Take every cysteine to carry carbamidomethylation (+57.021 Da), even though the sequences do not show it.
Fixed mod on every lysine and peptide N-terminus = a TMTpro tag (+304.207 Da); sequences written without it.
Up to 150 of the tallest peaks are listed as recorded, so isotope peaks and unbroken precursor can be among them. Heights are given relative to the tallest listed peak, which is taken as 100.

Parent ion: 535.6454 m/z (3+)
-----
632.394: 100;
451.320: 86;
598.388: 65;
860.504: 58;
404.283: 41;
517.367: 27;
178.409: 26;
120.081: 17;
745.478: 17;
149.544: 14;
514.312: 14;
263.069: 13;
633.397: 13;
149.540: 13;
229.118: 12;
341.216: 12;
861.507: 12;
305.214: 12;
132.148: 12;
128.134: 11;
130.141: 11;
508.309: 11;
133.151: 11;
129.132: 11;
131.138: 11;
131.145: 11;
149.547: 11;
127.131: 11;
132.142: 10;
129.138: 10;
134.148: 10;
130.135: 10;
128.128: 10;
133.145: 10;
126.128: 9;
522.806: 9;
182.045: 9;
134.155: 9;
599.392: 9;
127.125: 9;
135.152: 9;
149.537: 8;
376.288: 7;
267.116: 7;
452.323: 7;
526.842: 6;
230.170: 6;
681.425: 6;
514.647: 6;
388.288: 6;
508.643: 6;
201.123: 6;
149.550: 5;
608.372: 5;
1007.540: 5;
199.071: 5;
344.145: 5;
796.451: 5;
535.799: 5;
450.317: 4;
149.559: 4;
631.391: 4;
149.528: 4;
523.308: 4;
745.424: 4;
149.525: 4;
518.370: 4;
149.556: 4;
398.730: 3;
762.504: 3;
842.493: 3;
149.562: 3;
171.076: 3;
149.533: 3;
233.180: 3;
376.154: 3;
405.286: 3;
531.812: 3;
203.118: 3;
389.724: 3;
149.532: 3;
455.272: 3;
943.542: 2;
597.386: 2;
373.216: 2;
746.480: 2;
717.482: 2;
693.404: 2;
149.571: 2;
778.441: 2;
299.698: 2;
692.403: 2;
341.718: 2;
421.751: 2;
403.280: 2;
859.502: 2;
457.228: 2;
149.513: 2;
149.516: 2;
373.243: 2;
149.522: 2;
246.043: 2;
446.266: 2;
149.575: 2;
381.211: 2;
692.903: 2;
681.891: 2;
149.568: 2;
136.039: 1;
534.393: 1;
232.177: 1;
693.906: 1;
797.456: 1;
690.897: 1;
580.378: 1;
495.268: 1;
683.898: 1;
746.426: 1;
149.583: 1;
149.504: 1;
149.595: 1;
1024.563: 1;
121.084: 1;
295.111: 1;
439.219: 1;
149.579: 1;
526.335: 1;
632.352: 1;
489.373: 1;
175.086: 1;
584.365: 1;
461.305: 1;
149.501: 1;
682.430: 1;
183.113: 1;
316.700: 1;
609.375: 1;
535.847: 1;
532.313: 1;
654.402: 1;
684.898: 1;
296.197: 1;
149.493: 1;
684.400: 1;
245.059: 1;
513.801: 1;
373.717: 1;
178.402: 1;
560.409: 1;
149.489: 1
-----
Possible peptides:
#1 VIDLDM(ox)FK	0.99
Formula: C61[13C]14H123N11[15N]4O20S
Bond coverage: 7 of 7
Protein: Prolyl endopeptidase-like (PREPL, Q4J6C6)
Neutral mass: 1603.914 Da
Stretches of unproven order: none
Peaks accounted for:
b3+: 632.394
y1+: 451.320
y2+: 598.388
b5+: 860.504
b1+: 404.283
b2+: 517.367
Imm-F: 120.081
b4+: 745.478
precursor-CH4SO+++: 514.312
int. DM(ox): 263.069
b3+ M+1: 633.397
int. ID: 229.118
y3-CH4SO++: 341.216
b5+ M+1: 861.507
tag ion: 305.214
tag reporter: 132.148
tag reporter: 128.134
tag reporter: 130.141
tag reporter: 133.151
tag reporter: 129.132
tag reporter: 131.138
tag reporter: 131.145
tag reporter: 127.131
tag reporter: 132.142
tag reporter: 129.138
tag reporter: 134.148
tag reporter: 130.135
tag reporter: 128.128
tag reporter: 133.145
tag reporter: 126.128
tag reporter: 134.155
y2+ M+1: 599.392
tag reporter: 127.125
tag reporter: 135.152
a1+: 376.288
int. M(ox)F-CO: 267.116
y1+ M+1: 452.323
y3-CH4SO+: 681.425
precursor-CH4SO+++ M+1: 514.647
int. ID-CO: 201.123
b6+: 1007.540
int. DLD: 344.145
y4-CH4SO+: 796.451
y3+: 745.424
b2+ M+1: 518.370
b5-H2O+: 842.493
int. LDM(ox): 376.154
b1+ M+1: 405.286
b6-CH4SO+: 943.542
y3++: 373.216
b4+ M+1: 746.480
a4+: 717.482
y2++: 299.698
y3-CH4SO++ M+1: 341.718
int. IDLD: 457.228
y4-CH4SO+ M+1: 797.456
y2-H2O+: 580.378
y3+ M+1: 746.426
y6-CH4SO+: 1024.563
Imm-F M+1: 121.084
int. M(ox)F: 295.111
a2+: 489.373
y3-CH4SO+ M+1: 682.430
y3++ M+1: 373.717

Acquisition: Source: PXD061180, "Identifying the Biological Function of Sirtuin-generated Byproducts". Origin (species): Homo sapiens. Recorded for this sample: strain: HCT116; material: cell lysate; extract: soluble fraction after 48-58 °C heat gradient; multiplexed treatments: water control, O-acetyl-ADP-ribose, ADP-ribose, nicotinamide, NAD, AMP (1 mM each). The digesting enzyme was trypsin. Instrument: Orbitrap Fusion Lumos; fragmentation: HCD.